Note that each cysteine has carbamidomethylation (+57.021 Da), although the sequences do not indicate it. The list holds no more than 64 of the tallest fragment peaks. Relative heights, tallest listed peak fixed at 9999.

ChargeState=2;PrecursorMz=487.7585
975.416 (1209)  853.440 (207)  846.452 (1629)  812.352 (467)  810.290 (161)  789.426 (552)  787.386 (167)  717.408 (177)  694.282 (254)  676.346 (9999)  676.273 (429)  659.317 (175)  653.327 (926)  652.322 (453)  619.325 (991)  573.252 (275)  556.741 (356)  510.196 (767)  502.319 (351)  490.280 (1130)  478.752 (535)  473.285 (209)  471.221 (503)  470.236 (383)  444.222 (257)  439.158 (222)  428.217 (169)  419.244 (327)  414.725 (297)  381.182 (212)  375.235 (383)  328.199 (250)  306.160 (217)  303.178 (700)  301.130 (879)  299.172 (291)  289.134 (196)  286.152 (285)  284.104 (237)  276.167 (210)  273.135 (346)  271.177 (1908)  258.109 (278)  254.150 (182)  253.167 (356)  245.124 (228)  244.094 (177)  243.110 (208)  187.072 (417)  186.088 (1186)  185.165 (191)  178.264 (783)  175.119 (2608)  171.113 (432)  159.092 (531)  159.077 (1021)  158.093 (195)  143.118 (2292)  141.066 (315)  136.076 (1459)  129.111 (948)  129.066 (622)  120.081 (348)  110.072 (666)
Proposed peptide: GAGIGEALMR 99%
Modifications: none; Formula: C40H71N13O13S; Monoisotopic mass: 973.5015 Da; Intensity explained: 60%; Bond coverage: 8 of 9; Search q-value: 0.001; Source protein: Probable phosphinothricin acetyltransferase (Antibiotic resistance) protein (RHE_CH01235, Q2KAU6); Residues: 97-106; Taxon: Rhizobium etli; Neutral mass: 973.502 Da
Fragment assignments:
975.416 (1209) [?]  853.440 (207) [?]  846.452 (1629) [y8]  812.352 (467) [?]  810.290 (161) [?]  789.426 (552) [y7]  787.386 (167) [?]  717.408 (177) [?]  694.282 (254) [?]  676.346 (9999) [y6]  676.273 (429) [?]  659.317 (175) [y6-NH3]  653.327 (926) [?]  652.322 (453) [?]  619.325 (991) [y5]  573.252 (275) [?]  556.741 (356) [?]  510.196 (767) [?]  502.319 (351) [?]  490.280 (1130) [y4]  478.752 (535) [p-H2O^2]  473.285 (209) [?]  471.221 (503) [?]  470.236 (383) [?]  444.222 (257) [?]  439.158 (222) [?]  428.217 (169) [?]  419.244 (327) [y3]  414.725 (297) [y8-H2O^2]  381.182 (212) [?]  375.235 (383) [?]  328.199 (250) [?]  306.160 (217) [y2]  303.178 (700) [?]  301.130 (879) [?]  299.172 (291) [b4]  289.134 (196) [y2-NH3]  286.152 (285) [?]  284.104 (237) [?]  276.167 (210) [?]  273.135 (346) [?]  271.177 (1908) [a4]  258.109 (278) [int. GEA]  254.150 (182) [?]  253.167 (356) [?]  245.124 (228) [?]  244.094 (177) [?]  243.110 (208) [?]  187.072 (417) [int. GE]  186.088 (1186) [b3]  185.165 (191) [?]  178.264 (783) [?]  175.119 (2608) [y1]  171.113 (432) [int. GI]  159.092 (531) [?]  159.077 (1021) [int. GE-CO]  158.093 (195) [a3]  143.118 (2292) [int. GI-CO]  141.066 (315) [?]  136.076 (1459) [?]  129.111 (948) [?]  129.066 (622) [b2]  120.081 (348) [?]  110.072 (666) [?]

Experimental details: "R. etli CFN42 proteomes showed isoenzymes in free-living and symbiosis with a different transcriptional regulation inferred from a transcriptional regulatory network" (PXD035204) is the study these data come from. The analysed material came from Rhizobium etli CFN 42. Sample details: strain: CFN42; material: free-living cells; setting: free-living culture; time: 6 h growth; medium: minimal medium with ammonium chloride and succinate. Protease: trypsin. For these measurements the instrument was LTQ and fragmentation was done by HCD.